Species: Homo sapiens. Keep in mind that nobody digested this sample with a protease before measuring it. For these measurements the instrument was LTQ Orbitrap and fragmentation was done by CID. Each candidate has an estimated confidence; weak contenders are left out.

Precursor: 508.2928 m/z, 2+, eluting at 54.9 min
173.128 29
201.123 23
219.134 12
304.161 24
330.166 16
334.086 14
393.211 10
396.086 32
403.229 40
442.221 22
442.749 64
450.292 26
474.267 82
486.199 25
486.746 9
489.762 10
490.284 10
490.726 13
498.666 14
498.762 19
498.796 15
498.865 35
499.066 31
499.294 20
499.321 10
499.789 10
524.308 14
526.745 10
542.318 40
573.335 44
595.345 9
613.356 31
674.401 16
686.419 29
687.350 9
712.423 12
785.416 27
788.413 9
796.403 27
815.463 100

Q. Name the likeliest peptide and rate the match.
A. SIELVAVER
Chance of being right: 99%
Other contenders: -

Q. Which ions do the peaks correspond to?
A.
y2 304.161
y3 403.229
y4 474.267
y5 573.335
y6 686.419
y7 815.463
b2 201.123
b3 330.166
b5 542.318
b6 613.356
b7 712.423
b5-H2O 524.308
b6-H2O 595.345
a2 173.128

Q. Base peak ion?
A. Identity of m/z 815.463: y7 - the last 7 residues (ELVAVER), charge 1+.

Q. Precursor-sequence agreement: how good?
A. From the calculated m/z, 508.2928, an error of +0.1 ppm follows.

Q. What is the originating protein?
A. Transmembrane protein 131 (TMEM131, Q92545), residues 590 to 598.

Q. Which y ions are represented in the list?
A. y2, y3, y4, y5, y6 and y7.